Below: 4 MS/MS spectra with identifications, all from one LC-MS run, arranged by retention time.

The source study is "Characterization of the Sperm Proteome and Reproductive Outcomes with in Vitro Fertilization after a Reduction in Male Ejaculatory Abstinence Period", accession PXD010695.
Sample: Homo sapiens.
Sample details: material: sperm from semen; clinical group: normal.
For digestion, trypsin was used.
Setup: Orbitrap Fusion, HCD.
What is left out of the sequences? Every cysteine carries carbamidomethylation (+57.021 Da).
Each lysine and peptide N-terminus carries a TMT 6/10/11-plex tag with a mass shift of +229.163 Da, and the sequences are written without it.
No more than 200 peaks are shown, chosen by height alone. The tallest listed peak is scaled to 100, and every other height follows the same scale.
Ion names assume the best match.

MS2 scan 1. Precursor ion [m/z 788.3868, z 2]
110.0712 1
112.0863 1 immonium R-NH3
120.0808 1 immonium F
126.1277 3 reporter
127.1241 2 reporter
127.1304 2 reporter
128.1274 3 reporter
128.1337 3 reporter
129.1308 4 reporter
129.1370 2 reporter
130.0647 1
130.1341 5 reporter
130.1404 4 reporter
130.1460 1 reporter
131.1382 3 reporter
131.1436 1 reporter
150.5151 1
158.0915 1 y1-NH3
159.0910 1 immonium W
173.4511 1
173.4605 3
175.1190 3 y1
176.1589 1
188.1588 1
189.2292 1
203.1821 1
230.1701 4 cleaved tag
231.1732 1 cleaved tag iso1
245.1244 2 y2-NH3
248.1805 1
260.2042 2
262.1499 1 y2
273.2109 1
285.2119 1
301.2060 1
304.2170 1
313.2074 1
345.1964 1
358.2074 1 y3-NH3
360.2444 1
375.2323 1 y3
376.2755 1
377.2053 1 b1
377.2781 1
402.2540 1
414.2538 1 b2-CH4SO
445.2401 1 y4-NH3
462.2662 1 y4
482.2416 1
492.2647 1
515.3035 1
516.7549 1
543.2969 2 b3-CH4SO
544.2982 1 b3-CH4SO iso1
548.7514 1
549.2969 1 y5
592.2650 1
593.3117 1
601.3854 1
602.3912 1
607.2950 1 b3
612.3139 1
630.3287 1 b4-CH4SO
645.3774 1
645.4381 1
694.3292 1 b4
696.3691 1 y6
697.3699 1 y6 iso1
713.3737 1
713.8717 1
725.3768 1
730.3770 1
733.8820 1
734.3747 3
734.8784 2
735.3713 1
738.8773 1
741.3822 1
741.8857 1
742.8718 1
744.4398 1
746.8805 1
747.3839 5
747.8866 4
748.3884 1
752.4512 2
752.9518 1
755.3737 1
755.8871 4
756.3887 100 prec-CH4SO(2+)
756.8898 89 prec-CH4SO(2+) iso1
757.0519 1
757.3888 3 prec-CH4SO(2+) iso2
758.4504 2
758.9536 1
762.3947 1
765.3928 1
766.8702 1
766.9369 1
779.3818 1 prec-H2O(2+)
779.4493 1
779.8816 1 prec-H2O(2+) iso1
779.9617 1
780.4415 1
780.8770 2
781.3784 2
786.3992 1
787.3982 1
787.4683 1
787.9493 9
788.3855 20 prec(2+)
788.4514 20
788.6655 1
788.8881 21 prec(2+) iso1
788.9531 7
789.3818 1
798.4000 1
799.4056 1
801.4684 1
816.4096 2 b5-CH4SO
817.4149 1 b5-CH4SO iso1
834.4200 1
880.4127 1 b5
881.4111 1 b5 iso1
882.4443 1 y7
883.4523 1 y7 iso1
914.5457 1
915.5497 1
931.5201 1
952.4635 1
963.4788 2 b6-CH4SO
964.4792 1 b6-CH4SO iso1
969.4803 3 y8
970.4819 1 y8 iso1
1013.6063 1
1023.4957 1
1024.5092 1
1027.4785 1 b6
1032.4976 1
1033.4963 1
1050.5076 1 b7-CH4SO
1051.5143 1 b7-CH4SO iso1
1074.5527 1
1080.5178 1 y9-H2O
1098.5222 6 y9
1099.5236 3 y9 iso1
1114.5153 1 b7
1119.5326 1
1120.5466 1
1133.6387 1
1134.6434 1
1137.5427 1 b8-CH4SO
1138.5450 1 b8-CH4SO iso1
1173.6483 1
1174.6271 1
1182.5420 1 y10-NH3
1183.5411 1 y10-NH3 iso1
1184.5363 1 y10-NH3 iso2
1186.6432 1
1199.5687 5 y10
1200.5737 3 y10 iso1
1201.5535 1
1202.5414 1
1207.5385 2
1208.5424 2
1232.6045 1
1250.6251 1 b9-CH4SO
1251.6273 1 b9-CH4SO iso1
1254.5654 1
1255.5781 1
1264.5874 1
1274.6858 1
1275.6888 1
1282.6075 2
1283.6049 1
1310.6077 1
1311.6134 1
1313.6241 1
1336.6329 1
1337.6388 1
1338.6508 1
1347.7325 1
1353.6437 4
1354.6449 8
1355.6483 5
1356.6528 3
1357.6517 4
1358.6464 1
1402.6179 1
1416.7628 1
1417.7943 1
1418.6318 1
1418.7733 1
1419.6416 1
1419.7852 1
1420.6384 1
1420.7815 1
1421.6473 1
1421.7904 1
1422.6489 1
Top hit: M(ox)TESWFSSLSR
Conf.: probable
Competing matches: n/a
Mods: oxidation on M1 | Formula: C66[13C]4H107N16[15N]O22S | Calculated monoisotopic mass: 1574.7602 Da | Mass error: -0.7 ppm | Protein: 26S proteasome non-ATPase regulatory subunit 5 (PSMD5, Q16401) | Position in protein: 383-393 | Taxon: Homo sapiens

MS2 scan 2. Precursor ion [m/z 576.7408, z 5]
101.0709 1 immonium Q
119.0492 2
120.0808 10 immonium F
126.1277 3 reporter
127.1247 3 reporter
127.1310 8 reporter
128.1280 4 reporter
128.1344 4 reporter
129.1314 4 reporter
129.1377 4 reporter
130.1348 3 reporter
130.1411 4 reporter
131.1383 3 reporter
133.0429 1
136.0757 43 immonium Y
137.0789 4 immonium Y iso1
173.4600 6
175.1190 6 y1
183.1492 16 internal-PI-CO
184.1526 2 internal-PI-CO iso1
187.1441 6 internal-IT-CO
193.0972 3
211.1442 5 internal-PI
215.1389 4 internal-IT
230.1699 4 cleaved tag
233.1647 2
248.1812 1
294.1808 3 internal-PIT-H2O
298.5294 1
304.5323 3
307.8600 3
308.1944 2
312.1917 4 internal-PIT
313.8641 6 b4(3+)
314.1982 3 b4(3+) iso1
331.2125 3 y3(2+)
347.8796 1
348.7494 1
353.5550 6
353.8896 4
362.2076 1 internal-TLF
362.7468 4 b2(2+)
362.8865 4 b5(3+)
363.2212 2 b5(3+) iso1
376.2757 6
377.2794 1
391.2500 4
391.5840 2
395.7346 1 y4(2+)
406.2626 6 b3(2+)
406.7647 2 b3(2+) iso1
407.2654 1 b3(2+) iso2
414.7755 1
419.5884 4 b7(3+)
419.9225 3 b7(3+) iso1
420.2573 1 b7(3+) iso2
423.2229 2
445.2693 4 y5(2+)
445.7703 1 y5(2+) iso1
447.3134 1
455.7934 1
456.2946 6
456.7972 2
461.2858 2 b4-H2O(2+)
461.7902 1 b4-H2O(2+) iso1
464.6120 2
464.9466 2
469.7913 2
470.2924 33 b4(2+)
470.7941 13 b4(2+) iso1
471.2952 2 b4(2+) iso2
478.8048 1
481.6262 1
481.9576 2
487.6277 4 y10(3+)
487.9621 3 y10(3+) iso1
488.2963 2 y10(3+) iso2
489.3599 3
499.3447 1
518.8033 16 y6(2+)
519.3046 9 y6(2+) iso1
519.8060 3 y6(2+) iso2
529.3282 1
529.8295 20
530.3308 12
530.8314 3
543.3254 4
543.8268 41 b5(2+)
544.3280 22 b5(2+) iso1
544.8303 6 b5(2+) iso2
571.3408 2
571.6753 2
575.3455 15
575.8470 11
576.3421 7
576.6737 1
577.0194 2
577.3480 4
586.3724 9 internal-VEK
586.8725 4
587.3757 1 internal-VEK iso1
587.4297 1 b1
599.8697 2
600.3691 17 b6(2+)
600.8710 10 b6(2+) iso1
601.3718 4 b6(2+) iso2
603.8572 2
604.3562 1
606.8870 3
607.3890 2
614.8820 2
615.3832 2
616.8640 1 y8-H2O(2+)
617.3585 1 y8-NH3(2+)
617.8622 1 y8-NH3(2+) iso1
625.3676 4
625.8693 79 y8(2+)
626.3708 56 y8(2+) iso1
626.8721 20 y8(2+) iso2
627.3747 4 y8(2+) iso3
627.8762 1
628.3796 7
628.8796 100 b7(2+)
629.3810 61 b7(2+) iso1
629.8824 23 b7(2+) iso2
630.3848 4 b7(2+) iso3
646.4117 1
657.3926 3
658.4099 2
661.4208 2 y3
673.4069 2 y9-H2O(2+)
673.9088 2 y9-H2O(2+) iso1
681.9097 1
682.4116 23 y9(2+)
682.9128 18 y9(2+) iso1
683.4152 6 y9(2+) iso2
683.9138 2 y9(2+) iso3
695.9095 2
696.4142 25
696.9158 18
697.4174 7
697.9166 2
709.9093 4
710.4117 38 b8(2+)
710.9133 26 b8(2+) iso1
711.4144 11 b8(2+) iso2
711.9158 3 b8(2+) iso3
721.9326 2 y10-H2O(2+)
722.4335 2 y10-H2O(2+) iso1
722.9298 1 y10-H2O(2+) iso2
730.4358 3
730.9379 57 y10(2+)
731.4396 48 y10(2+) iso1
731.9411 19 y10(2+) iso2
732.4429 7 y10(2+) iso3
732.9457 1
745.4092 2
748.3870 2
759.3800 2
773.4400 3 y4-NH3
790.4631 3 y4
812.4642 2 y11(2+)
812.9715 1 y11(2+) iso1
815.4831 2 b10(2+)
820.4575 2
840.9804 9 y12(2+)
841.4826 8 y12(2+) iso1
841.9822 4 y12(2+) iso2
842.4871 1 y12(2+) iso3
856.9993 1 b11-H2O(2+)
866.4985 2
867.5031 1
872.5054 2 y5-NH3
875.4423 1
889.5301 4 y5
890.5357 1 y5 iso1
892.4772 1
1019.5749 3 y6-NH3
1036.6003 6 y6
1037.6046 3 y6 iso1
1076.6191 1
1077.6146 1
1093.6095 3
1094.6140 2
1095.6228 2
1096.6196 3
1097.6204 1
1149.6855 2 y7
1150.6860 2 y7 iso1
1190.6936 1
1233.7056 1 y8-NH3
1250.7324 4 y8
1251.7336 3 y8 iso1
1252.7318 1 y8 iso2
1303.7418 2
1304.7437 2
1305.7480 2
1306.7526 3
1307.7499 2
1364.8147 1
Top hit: KHSQFIGYPITLFVEKER
Conf.: confident
Competing matches: n/a
Mods: only the fixed ones | Formula: C127[13C]12H218N29[15N]3O33 | Calculated monoisotopic mass: 2878.6678 Da | Mass error: -0.1 ppm | Protein: Heat shock protein HSP 90-alpha (HSP90AA1, P07900) | Position in protein: 209-226 | Taxon: Homo sapiens

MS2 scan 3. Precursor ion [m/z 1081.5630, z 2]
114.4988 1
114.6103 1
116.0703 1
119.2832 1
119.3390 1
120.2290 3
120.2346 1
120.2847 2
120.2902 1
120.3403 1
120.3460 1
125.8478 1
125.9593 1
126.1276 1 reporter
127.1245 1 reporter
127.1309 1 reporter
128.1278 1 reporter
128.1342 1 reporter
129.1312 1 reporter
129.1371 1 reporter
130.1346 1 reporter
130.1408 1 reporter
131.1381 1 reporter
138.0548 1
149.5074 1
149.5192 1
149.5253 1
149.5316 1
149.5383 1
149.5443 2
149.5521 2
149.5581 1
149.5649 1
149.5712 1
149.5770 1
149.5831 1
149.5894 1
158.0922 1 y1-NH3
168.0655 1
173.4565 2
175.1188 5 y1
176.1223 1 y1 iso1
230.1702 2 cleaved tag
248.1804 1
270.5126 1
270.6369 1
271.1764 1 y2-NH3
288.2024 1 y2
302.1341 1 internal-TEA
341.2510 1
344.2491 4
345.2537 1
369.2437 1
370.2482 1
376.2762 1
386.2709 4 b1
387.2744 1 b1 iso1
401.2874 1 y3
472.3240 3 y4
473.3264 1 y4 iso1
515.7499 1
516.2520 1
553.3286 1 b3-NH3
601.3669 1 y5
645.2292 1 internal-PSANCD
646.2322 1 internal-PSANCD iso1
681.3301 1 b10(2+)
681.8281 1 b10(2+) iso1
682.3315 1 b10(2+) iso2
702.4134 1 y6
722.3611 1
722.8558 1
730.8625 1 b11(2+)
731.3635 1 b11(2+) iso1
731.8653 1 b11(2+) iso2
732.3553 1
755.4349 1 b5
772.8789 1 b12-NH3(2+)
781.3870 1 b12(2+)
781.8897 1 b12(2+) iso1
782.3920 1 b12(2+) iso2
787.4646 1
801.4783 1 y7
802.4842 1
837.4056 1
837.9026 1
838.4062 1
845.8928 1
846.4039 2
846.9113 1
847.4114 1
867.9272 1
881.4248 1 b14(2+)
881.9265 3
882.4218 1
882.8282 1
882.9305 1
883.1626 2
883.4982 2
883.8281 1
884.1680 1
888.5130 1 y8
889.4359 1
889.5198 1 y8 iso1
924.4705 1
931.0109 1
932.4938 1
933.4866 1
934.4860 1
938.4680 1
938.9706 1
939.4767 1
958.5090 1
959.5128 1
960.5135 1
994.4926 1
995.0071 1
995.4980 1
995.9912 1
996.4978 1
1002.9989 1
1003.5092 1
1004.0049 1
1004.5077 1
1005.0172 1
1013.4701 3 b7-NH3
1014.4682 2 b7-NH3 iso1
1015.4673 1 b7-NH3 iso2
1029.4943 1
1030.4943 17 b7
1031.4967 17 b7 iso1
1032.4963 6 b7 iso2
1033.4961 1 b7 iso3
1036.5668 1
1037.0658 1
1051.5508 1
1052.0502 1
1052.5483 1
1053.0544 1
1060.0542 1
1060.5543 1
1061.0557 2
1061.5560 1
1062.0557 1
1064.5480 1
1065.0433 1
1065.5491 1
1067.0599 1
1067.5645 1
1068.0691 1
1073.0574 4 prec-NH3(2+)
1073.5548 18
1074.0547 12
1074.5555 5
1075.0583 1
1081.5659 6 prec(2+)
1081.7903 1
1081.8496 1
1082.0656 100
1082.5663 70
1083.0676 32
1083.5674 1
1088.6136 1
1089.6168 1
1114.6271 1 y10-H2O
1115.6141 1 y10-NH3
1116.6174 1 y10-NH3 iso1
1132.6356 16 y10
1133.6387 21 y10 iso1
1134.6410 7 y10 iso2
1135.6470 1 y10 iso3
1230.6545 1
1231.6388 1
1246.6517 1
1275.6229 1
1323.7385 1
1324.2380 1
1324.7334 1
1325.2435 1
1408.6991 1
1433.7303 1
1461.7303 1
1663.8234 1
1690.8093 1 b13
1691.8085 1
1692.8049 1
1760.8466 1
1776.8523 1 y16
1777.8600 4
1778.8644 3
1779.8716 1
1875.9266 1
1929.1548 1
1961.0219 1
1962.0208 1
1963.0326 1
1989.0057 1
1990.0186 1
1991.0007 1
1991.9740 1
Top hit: RPSANCDPFSVTEALIR
Conf.: confident
Competing matches: n/a
Mods: only the fixed ones | Formula: C90[13C]4H153N26[15N]O29S | Calculated monoisotopic mass: 2161.1153 Da | Mass error: -1.8 ppm | Protein: Glutamine synthetase (GLUL, P15104) | Position in protein: 341-357 | Taxon: Homo sapiens

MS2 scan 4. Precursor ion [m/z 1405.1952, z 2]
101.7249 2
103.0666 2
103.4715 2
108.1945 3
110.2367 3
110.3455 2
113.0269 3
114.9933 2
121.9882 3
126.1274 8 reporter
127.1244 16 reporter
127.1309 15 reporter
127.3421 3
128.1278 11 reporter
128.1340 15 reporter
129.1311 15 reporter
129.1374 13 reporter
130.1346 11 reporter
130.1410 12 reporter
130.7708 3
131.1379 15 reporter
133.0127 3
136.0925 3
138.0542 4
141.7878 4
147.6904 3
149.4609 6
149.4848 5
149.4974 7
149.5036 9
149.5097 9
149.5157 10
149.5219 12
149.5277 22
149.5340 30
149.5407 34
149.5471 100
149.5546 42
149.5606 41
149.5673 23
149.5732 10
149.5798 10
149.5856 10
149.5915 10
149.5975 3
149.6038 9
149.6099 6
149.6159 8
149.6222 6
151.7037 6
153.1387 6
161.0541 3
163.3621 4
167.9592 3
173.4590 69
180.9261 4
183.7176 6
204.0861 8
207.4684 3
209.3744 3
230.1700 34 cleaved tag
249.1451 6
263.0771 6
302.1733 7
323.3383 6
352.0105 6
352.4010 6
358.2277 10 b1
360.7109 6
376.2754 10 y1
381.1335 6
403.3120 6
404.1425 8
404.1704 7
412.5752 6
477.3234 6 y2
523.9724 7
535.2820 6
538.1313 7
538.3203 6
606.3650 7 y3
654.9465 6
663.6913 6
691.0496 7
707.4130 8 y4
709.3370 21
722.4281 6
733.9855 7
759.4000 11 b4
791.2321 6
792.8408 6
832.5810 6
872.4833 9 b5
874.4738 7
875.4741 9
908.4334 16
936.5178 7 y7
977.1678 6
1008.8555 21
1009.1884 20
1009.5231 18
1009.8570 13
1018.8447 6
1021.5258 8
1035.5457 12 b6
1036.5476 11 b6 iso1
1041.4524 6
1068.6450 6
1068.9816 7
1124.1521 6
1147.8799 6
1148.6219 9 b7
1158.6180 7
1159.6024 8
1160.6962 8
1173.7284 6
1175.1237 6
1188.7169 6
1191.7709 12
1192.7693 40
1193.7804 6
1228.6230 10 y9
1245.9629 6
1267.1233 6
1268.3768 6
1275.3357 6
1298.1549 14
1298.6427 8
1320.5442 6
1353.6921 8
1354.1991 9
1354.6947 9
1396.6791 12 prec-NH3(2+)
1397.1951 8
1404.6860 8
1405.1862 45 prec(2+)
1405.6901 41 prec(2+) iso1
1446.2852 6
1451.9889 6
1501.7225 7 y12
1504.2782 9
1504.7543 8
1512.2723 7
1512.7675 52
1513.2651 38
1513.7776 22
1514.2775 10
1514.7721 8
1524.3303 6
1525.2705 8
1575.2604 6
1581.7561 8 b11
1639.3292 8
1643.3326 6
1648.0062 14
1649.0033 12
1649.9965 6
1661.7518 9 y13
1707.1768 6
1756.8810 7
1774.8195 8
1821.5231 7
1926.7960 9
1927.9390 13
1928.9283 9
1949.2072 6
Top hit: QWNTLYLCGTDEYGTATETK
Conf.: probable
Competing matches: n/a
Mods: only the fixed ones | Formula: C118[13C]8H191N27[15N]2O41S | Calculated monoisotopic mass: 2808.3682 Da | Mass error: +2.7 ppm | Protein: Methionine--tRNA ligase, cytoplasmic (MARS1, P56192) | Position in protein: 302-321 | Taxon: Homo sapiens